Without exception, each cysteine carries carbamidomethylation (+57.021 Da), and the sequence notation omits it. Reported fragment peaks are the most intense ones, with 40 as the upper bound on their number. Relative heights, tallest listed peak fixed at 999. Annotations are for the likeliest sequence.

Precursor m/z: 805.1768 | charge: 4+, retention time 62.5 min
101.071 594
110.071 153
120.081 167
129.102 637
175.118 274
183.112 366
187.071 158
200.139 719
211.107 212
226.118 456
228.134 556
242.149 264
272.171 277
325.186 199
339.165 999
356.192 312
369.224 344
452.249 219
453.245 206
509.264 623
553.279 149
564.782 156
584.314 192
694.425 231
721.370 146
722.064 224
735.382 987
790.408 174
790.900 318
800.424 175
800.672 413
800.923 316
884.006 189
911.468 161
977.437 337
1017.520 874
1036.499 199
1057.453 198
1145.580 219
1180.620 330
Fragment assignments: 101.07: a_1, 110.07: immonium H, 175.12: y_1, 200.14: a_2, 211.11: b_2-17, 226.12: int. QP, 228.13: b_2, 242.15: int. QL, 272.17: y_2, 325.19: int. VQP, 339.17: b_3-17, 356.19: b_3, 369.22: y_3, 452.25: b_4-17, 453.25: int. QVQP, 509.26: y_9(2+), 564.78: y_10-17(2+), 584.31: y_5, 694.43: int. PLKQVQ, 721.37: y_6, 735.38: y_13(2+), 790.41: y_14-18(2+), 790.90: y_14-17(2+), 800.42: prec-18(4+), 800.67: prec-17(4+), 800.92: prec-17(4+) 13C, 1017.52: y_9, 1036.50: b_9-18, 1145.58: y_10
Proposed peptides:
* QVQLQQEAEPLKQVQPQVQPQAHSQPPR with an M+1 precursor (85%)
* anything else (15%)
Calculated mass: 3215.6800 Da
From protein: Cip1-interacting zinc finger protein (CIZ1, Q9ULV3)
Location: 390-417
Observed mass: 3216.678 Da (M+1 peak)
Order not shown by the fragments: Q1-V2, L4-Q15, P16-V18, P20-A22, S24-Q25

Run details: The sample was obtained from Homo sapiens. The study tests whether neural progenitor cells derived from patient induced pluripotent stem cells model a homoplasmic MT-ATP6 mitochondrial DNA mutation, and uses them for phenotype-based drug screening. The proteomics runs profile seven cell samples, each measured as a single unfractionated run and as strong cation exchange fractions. Digest: trypsin. Fragmentation was carried out by HCD.